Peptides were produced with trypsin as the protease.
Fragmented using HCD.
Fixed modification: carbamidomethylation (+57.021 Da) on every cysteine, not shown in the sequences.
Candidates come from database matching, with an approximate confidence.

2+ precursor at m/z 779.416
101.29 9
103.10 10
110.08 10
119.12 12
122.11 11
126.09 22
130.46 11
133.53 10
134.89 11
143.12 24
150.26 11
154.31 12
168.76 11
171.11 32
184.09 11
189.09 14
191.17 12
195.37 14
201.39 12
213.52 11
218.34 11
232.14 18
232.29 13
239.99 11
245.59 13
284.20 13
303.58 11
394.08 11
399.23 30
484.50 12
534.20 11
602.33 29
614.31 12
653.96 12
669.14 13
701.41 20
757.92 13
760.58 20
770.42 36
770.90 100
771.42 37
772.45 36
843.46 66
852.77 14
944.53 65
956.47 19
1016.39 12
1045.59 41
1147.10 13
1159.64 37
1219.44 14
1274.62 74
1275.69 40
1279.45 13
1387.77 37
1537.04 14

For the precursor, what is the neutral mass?
That works out to 1556.817 Da: (m/z − 1.00728) × 2.

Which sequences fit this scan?
#1 [+42.0106]-KLDNTTAAVQELGR, 0.98

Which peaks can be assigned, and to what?
232.14: y_2, 602.33: y_5, 701.41: y_6, 772.45: y_7, 843.46: y_8, 944.53: y_9, 1274.62: y_12, 171.11: b_1, 284.20: b_2, 399.23: b_3, 614.31: b_5, 143.12: a_1, 770.42: precursor-H2O²⁺, 770.90: precursor-NH3²⁺

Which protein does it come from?
Early endosome antigen 1 (EEA1, Q15075), residues 1319 to 1332.

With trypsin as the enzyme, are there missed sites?
No cut occurred after K1, so the count is 1.

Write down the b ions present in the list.
b1, b2, b3 and b5.

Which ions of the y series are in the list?
y2, y5, y6, y7, y8, y9 and y12.